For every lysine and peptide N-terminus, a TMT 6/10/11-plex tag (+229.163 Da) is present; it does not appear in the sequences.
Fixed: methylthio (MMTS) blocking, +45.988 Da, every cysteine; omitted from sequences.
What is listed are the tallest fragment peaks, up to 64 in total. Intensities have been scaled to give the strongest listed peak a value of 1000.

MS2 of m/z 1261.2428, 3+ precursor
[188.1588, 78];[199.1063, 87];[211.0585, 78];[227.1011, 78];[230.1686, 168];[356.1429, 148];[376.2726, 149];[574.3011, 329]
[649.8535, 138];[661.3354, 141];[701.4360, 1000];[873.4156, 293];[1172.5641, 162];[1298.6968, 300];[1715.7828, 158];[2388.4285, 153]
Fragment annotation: 199.1063 [internal TP], 227.1011 [internal PE], 230.1686 [intact tag], 356.1429 [internal PEE], 376.2726 [y1+], 574.3011 [b4+], 649.8535 [y9++], 661.3354 [b5+], 701.4360 [y4+], 873.4156 [b7+], 1172.5641 [b10+], 1298.6968 [y9+]
Proposed peptide: GSAESPDEGITTTEGEGECEQTPEELEPVEK
Confidence: 60%
Precursor neutral mass: 3780.707 Da

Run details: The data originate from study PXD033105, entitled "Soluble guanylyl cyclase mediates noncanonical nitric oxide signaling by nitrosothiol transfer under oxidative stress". Species listed for the study: Mus musculus and Rattus norvegicus. Protease used: trypsin. Mass spectrometer used: Q Exactive HF.